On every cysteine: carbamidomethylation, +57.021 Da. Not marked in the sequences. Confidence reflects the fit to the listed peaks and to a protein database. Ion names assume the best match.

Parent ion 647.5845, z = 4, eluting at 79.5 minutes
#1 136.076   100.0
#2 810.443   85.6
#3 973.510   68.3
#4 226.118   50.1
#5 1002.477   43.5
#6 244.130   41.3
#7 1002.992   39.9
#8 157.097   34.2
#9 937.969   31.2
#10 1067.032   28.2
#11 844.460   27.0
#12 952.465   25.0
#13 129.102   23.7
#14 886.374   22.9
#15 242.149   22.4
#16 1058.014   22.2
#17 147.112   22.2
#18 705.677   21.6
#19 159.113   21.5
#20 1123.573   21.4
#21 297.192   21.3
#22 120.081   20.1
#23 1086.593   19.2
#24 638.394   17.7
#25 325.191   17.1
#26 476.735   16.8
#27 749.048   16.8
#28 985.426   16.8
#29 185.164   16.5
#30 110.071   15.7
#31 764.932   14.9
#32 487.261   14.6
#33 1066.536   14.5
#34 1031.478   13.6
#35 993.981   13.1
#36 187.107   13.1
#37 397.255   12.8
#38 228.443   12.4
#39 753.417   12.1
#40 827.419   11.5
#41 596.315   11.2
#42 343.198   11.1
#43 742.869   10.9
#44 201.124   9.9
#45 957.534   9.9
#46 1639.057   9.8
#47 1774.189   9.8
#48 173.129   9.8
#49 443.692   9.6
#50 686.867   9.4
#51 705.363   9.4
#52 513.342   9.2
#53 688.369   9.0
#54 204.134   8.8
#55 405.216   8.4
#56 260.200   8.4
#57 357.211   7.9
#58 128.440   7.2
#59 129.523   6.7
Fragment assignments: {"immonium H": 110.07, "a2": 129.10, "immonium Y": 136.08, "y1": 147.11, "b2": 157.10, "internal SV-CO": 159.11, "internal SV": 187.11, "b3-H2O": 226.12, "internal LQ": 242.15, "b3": 244.13, "y2": 260.20, "b4-H2O": 325.19, "b4": 343.20, "internal EKV": 357.21, "y3": 397.26, "internal QLY": 405.22, "y8^2": 487.26, "y5": 638.39, "b14-NH3^2": 742.87, "y19^3": 749.05, "y6": 753.42, "y13^2": 764.93, "y7": 810.44, "y16^2": 937.97, "y8": 973.51, "y17-NH3^2": 993.98, "y17^2": 1002.48, "y18-NH3^2": 1058.01, "y18^2": 1066.54, "y18^2+i": 1067.03, "y9": 1086.59}
Shortlist: {"VGSVLQEGCEKVSQLYGDLQHLK": "99%"}
PTMs: only the fixed ones
Precursor error: -0.9 ppm
Cleavages seen: 15 of 22
Neutral mass: 2586.309 Da

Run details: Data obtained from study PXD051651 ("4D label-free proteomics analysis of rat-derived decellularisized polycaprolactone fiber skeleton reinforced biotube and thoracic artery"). The sample material stems from Rattus norvegicus. Decellularized scaffolds trypsin-digested; peptides separated on EASY-nLC 1000 nano-UHPLC, NSI ionization, analysed label-free (4D) on Orbitrap Exploris 480. Recorded for this sample: material: decellularized polycaprolactone fiber reinforced biotube. Proteolytic enzyme: trypsin. Method used for fragmentation: HCD.